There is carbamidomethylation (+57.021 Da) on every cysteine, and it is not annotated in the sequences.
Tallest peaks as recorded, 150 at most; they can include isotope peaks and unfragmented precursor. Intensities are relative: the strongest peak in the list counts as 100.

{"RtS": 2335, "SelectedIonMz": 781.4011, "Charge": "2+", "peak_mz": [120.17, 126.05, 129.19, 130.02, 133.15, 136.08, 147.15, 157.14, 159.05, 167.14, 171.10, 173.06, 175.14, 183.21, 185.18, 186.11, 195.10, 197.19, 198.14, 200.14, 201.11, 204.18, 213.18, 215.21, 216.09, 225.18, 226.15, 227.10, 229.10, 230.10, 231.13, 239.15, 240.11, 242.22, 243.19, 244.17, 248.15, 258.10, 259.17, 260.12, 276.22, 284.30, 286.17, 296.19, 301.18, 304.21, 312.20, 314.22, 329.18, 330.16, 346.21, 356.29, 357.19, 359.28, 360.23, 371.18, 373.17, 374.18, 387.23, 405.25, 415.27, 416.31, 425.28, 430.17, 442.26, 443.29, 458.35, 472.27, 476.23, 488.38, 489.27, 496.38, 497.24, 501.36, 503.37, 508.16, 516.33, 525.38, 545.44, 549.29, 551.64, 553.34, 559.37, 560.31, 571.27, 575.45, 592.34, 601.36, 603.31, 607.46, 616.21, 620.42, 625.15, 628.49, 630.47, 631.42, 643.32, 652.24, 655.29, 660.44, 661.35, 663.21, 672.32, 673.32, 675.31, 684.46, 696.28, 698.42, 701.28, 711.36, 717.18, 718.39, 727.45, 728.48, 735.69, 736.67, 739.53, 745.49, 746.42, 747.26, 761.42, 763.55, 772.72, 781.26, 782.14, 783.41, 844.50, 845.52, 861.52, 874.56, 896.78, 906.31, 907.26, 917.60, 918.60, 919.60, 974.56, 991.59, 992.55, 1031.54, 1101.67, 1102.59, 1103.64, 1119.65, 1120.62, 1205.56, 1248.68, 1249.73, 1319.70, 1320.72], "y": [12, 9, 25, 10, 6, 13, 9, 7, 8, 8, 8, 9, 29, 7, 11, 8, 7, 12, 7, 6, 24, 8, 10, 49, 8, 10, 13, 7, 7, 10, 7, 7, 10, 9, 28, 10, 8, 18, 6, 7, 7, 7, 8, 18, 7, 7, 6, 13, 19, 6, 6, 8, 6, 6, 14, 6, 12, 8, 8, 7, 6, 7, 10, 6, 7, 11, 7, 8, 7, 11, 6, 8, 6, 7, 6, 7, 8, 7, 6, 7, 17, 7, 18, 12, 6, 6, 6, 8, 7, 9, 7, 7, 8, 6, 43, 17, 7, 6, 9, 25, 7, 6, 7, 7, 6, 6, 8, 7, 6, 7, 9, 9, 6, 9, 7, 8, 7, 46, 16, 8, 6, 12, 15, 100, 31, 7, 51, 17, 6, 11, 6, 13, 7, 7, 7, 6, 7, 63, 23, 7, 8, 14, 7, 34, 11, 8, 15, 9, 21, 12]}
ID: EIAEQFVDAAQGKR
Reliability: 99%
Not ruled out: nothing close
Modifications: none | Chemical formula: C67H108N20O23 | Intensity explained: 41% | Bond coverage: 11 of 13 | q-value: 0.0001
Fragment annotation:
120.17	F immonium
157.14	y1-H2O
175.14	y1
215.21	a2
225.18	b2-H2O
243.19	b2
296.19	b3-H2O
314.22	b3
360.23	y3
415.27	a4
425.28	b4-H2O
443.29	b4
488.38	y4
553.34	b5-H2O
559.37	y5
571.27	b5
630.47	y6
631.42	y6 13C
660.44	y12 2+
701.28	b6-NH3
718.39	b6
727.45	y7-H2O
745.49	y7
746.42	y7 13C
772.72	precursor-H2O 2+
844.50	y8
845.52	y8 13C
974.56	y9-NH3
991.59	y9
992.55	y9 13C
1101.67	y10-H2O
1102.59	y10-NH3
1103.64	y10-NH3 13C
1119.65	y10
1120.62	y10 13C
1248.68	y11
1249.73	y11 13C
1319.70	y12
1320.72	y12 13C

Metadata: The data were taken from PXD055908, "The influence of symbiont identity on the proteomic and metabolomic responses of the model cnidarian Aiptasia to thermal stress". The sample derives from Exaiptasia diaphana. Sample conditions: material: host tissue fraction (symbionts removed). The proteins were cleaved with trypsin. Fragmentation: HCD; instrument: Orbitrap Fusion Lumos. The fragment scans are low resolution (about ±0.5 m/z).